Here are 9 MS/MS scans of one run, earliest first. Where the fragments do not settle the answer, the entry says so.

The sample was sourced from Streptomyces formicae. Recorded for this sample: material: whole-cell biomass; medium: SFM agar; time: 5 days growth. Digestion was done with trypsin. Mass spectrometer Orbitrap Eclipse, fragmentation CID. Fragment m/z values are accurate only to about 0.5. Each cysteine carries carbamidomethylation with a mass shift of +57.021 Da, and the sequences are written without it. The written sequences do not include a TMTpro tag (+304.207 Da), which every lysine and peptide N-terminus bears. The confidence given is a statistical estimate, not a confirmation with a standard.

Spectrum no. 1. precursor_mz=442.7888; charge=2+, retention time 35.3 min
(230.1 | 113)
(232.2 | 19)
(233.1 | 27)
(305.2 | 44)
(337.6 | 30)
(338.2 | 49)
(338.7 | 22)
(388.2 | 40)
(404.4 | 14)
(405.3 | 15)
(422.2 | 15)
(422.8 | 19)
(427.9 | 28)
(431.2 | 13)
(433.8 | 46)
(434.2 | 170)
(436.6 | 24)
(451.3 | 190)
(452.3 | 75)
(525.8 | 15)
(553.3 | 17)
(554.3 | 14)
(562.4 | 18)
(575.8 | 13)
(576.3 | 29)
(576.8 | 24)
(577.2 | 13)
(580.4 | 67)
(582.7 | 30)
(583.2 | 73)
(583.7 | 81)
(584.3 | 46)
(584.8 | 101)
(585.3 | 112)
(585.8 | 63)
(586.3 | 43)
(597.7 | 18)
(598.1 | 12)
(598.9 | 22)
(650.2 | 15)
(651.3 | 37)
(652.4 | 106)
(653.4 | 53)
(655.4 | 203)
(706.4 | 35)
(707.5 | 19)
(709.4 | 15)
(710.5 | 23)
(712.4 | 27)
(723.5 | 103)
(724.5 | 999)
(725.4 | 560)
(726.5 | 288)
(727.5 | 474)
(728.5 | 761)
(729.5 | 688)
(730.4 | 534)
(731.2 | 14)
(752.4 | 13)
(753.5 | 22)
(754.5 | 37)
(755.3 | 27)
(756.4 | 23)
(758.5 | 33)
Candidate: unknown

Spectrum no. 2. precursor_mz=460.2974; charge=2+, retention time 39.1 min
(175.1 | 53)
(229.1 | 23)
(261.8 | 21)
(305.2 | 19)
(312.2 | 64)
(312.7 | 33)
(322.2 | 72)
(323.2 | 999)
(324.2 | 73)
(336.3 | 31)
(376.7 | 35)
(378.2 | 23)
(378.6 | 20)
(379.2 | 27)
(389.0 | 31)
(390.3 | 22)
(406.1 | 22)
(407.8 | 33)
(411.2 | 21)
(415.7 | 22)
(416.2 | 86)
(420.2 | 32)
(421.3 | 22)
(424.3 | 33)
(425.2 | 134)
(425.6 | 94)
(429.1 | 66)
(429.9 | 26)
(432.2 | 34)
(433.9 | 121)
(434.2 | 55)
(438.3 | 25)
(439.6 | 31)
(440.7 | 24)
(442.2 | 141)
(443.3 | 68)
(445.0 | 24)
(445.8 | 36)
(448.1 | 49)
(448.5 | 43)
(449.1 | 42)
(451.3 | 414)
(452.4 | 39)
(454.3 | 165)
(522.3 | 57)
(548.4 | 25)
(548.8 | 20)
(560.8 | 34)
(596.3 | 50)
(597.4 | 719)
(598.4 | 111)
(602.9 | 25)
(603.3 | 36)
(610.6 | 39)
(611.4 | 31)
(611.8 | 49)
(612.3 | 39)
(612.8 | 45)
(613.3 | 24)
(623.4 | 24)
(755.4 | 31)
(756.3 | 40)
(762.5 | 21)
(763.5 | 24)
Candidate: unknown

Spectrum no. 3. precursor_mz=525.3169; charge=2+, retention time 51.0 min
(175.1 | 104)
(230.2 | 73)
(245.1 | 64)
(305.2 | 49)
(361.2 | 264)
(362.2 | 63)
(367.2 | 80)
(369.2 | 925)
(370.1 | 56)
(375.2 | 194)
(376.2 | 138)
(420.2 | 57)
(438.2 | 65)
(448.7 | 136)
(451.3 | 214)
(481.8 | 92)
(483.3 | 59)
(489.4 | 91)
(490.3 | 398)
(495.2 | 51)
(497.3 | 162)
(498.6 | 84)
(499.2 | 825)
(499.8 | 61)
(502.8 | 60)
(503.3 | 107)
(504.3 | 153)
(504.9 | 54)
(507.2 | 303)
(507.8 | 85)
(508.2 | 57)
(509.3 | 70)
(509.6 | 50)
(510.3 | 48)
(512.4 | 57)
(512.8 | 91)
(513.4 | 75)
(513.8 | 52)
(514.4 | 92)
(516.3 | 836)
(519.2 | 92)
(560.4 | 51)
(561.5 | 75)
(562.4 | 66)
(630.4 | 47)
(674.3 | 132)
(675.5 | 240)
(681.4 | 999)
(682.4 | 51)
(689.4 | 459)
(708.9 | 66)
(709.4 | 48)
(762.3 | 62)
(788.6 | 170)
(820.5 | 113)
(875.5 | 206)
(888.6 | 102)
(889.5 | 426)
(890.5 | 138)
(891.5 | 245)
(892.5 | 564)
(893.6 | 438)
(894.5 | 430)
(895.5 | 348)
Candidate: ALAEVSR
Assignment confidence: medium, 80%
Could also be: ALADSLR, very low, 5%
Another sequence also explains some of the peaks.
Peak identities under the best match:
175.1	y1
245.1	y2-NH3
361.2	y3
362.2	y3 isotope
489.4	b2
490.3	y4
516.3	precursor-H2O++
560.4	b3
561.5	y5
674.3	y6
689.4	b4
788.6	b5
875.5	b6

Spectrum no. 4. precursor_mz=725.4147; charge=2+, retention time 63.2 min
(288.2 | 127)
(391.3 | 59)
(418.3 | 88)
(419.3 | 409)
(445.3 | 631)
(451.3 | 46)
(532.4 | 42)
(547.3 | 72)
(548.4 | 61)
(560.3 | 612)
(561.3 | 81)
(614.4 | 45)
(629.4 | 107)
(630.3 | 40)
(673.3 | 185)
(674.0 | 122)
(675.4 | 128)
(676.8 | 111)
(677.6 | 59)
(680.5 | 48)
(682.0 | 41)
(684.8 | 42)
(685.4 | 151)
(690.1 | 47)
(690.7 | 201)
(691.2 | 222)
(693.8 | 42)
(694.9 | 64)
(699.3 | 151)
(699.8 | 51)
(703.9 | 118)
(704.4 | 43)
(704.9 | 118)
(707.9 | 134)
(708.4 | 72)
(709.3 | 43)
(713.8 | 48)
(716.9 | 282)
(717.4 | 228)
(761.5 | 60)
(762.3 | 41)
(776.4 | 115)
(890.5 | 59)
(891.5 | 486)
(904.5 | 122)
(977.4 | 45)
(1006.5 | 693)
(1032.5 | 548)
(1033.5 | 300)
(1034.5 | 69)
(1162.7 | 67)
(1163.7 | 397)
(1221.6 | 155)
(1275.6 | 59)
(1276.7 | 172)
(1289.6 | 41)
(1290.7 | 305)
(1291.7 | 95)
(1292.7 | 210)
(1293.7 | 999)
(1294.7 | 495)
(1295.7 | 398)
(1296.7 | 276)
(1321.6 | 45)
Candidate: LETIQSGEIR
Assignment confidence: medium, 80%
Could also be: none
Peak identities:
288.2	y2
418.3	b1
547.3	b2
717.4	precursor-NH3++
761.5	b4
1032.5	y9
1162.7	b8
1275.6	b9

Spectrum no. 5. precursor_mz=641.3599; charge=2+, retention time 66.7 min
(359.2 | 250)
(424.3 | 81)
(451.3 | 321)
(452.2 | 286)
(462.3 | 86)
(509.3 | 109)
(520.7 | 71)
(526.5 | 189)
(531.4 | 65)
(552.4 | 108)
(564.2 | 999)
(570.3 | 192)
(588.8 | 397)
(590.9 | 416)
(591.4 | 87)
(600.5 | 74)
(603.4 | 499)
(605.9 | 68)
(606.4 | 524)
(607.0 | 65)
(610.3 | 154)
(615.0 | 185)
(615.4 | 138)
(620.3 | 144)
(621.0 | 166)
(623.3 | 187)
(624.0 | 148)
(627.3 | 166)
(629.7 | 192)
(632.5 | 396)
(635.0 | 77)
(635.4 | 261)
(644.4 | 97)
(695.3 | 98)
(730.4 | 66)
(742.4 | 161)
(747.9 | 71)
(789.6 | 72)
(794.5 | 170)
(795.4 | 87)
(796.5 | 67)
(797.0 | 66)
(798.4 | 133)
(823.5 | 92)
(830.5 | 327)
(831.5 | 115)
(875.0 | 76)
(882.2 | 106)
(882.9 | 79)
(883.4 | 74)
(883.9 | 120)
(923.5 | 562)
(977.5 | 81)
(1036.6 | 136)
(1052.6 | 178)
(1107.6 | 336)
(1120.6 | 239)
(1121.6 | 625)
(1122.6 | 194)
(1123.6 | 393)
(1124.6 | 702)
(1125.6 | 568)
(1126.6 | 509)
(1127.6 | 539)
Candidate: FGEGVELAR
Assignment confidence: fairly high, 95%
Could also be: none
Formula: C51[13C]7H93N13[15N]2O17
Mass error: +0.2 ppm
Organism: Streptomyces formicae
Peak identities:
359.2	y3
424.3	a1
452.2	b1
509.3	b2
570.3	y5-NH3
610.3	a3
620.3	b3-H2O
627.3	y6-NH3
632.5	precursor-H2O++
644.4	y6
695.3	b4
794.5	b5
795.4	b5 isotope
830.5	y8
831.5	y8 isotope
923.5	b6
1036.6	b7
1107.6	b8

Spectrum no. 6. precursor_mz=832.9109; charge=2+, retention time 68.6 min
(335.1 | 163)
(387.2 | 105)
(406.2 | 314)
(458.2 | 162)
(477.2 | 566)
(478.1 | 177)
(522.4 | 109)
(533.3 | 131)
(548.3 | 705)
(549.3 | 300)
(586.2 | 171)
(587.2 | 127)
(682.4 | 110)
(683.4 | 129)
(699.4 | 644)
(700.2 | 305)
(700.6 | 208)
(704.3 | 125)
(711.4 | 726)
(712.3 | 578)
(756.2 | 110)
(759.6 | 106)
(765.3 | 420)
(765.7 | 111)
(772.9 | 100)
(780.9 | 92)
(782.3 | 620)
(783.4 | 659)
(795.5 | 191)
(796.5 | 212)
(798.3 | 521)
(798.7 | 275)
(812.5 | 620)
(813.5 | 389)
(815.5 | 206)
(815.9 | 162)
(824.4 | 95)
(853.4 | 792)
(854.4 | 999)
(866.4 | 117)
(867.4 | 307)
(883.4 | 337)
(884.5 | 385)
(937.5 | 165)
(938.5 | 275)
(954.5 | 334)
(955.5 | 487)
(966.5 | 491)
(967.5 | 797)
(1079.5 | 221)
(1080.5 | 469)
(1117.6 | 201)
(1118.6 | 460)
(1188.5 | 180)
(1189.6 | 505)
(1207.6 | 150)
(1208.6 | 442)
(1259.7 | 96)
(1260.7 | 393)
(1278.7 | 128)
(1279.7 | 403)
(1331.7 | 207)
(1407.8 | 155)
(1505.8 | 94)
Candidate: no peptide assigned

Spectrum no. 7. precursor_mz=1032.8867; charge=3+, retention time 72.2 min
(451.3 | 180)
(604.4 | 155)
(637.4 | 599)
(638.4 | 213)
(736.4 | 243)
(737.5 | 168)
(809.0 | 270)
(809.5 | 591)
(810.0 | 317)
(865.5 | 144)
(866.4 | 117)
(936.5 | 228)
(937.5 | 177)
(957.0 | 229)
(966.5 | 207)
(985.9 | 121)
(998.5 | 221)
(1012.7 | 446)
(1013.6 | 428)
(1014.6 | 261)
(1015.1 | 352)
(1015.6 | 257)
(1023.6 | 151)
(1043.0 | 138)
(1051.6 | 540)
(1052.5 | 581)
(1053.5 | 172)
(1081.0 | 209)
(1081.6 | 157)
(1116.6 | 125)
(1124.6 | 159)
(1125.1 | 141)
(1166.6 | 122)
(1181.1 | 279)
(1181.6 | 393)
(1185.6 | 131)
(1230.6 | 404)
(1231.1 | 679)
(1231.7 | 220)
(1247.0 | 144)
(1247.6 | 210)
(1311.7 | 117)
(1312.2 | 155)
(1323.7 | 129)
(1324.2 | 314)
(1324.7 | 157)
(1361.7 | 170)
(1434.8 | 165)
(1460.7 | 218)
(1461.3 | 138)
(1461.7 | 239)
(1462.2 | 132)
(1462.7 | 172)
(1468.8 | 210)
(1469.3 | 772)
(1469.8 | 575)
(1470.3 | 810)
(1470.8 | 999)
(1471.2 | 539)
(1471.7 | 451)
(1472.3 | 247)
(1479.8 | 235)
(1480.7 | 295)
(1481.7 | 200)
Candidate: unidentified

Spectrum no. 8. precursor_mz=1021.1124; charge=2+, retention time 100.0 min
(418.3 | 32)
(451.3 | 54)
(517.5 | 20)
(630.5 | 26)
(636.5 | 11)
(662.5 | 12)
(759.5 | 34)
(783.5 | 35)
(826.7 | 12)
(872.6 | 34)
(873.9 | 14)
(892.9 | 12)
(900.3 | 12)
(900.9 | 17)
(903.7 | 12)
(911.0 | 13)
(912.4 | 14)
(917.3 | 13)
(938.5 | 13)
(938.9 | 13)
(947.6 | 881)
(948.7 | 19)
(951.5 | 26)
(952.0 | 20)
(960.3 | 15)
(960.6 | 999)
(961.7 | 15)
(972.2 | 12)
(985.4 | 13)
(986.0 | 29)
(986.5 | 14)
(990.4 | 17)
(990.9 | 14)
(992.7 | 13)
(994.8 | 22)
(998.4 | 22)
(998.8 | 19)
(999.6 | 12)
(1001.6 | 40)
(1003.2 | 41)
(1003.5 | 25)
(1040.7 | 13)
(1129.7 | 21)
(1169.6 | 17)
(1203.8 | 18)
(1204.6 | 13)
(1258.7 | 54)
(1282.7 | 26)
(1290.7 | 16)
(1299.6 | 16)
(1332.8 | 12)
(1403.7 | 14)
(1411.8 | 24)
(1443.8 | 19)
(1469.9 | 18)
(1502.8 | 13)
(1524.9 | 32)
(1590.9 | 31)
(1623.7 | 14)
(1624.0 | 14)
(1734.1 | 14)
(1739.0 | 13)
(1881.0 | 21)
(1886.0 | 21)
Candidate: unassigned

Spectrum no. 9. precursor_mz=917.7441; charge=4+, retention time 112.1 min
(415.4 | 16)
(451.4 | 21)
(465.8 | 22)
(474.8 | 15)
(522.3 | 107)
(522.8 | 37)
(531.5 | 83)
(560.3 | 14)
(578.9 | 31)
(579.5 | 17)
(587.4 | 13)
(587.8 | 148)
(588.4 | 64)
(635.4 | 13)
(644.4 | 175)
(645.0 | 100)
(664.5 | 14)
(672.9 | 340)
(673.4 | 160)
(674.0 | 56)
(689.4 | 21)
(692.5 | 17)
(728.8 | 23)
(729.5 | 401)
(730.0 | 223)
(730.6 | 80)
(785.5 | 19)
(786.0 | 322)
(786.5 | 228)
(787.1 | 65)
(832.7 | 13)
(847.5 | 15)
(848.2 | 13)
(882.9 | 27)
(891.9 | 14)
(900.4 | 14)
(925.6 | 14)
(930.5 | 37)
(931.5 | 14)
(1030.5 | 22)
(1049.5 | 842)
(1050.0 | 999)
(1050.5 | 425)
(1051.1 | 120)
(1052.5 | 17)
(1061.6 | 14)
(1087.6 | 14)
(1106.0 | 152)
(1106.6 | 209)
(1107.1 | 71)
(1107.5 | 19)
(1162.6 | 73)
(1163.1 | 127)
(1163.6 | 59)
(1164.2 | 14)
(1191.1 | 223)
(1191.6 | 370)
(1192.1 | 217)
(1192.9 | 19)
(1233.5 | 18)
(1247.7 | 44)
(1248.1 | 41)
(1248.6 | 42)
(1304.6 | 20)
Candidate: ALAETGTLLLGLLPAADTLEGDAEVTTAHAICR
Assignment confidence: fairly high, 90%
Could also be: none
Formula: C153[13C]7H268N40[15N]2O53S
Mass error: +0.3 ppm
Organism: Streptomyces formicae
Peak identities:
531.5	b8++
587.8	b9++
644.4	y18+++ or b10++
689.4	b4
729.5	b12++
786.0	b13++
1049.5	y20++
1106.0	y21++
1162.6	y22++
1191.6	y23++